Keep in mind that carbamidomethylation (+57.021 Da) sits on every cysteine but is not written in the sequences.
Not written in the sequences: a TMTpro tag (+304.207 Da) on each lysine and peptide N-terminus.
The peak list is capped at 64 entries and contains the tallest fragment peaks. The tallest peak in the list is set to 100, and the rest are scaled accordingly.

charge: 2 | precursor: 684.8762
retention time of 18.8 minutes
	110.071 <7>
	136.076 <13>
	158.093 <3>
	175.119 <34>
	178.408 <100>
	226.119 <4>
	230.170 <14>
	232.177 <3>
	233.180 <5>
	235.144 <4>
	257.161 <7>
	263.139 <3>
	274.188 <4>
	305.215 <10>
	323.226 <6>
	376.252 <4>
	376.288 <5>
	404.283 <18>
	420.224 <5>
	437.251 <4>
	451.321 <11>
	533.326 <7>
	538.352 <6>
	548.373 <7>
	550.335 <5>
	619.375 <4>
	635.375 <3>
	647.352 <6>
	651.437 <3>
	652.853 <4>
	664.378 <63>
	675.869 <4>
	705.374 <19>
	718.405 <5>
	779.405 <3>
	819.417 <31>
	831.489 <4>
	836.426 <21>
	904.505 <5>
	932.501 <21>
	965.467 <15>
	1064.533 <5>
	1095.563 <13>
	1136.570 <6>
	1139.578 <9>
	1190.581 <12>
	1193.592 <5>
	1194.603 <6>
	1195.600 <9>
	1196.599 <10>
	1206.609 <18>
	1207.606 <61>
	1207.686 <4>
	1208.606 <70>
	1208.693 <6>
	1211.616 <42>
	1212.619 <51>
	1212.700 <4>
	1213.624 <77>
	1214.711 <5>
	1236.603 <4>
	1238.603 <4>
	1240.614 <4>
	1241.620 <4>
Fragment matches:
136.076 → Imm-Y
158.093 → y1-NH3
175.119 → y1
257.161 → y2-NH3
274.188 → y2
305.215 → tag ion
376.288 → a1
404.283 → b1
420.224 → y3-NH3
437.251 → y3
533.326 → b2
550.335 → y4
647.352 → y5-NH3
664.378 → y5
675.869 → parent-H2O++
705.374 → b4
779.405 → y6
819.417 → b5
836.426 → y7
904.505 → a6
932.501 → b6
965.467 → y8
1095.563 → b7
Proposed sequence: VEGDNIYVR
How sure: 99%
Formula: C54[13C]7H98N14[15N]2O19
Mass error: +0.6 ppm
Matched intensity: 34%
Backbone bonds with an ion: 8 of 8
Organism: Homo sapiens
Order taken from the database: none

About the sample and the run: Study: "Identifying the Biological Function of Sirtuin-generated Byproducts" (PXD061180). Taxon: Homo sapiens. Experimental condition: strain: HCT116; material: cell lysate; extract: soluble fraction after 48-58 °C heat gradient; multiplexed treatments: water control, O-acetyl-ADP-ribose, ADP-ribose, nicotinamide, NAD, AMP (1 mM each). The digesting enzyme was trypsin. MS instrument: Orbitrap Fusion Lumos | fragmentation: HCD.